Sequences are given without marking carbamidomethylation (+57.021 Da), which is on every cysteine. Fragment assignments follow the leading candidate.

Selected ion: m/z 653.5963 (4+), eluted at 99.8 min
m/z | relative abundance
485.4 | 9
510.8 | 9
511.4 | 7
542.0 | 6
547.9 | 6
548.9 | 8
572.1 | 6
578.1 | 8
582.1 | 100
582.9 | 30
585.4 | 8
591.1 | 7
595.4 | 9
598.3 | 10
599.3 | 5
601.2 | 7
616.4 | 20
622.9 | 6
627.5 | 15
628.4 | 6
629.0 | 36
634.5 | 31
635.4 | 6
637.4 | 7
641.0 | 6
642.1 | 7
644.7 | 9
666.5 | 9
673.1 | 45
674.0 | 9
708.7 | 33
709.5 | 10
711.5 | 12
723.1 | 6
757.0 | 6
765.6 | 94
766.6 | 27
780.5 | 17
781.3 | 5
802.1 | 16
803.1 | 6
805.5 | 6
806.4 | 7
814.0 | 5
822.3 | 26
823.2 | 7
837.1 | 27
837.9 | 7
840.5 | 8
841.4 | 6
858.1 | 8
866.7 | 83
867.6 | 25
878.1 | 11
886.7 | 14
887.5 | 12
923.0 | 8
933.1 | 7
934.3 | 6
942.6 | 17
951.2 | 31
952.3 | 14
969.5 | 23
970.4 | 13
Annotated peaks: y10^2 = 616.4, y11^2 +L = 673.1, y12^2 +A = 708.7, y13^2 +N = 765.6, y13^3 = 510.8, y15^2 +EL = 886.7, y16^2 +E = 951.2, b5 = 511.4, b6 +S = 598.3, b8 +IE = 840.5, b9 +E = 969.5, b12^2 or y16^3 = 634.5, b7 or y6-NH3 = 711.5, b6 iso1 = 599.3, b9 iso1 = 970.4
Possible identities: {"VPSVQSIEELNALCIDDKPVEKK": "99%"}
Formula: C113H191N29O39S | Theoretical neutral mass: 2610.3575 Da | Matched intensity: 34%

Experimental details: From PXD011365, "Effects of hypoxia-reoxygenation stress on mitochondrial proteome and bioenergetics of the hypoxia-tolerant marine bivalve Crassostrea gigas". The biological material was derived from Magallana gigas. Sample conditions: material: gill mitochondria; extract: phosphoprotein-enriched mitochondrial proteins. The proteins had been digested by trypsin. Note that fragmentation was by CID. Fragment m/z values are accurate only to about 0.5.